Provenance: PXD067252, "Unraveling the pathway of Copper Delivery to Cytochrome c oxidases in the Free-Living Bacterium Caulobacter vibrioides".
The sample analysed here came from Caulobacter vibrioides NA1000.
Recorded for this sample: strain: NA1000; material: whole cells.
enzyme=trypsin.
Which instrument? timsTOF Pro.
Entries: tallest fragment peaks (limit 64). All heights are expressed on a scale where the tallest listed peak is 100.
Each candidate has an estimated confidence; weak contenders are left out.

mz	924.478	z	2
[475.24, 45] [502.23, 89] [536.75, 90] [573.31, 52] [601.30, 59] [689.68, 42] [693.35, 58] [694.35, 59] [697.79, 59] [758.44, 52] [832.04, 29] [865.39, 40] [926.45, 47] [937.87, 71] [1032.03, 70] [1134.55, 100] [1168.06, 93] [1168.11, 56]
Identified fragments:
- 693.35: y6+
- 1134.55: y10+
- 502.23: b5+
- 601.30: b6+
- 573.31: a6+
Hits: {"ALMGEVIEQALNETTTK": "good, 90%"}
Modified residues: none; Calculated mass: 1846.9346 Da; Backbone bonds with an ion: 4 of 16; Protein: Trigger factor (tig, B8GX17); Location: 61-77; Measured neutral mass: 1846.941 Da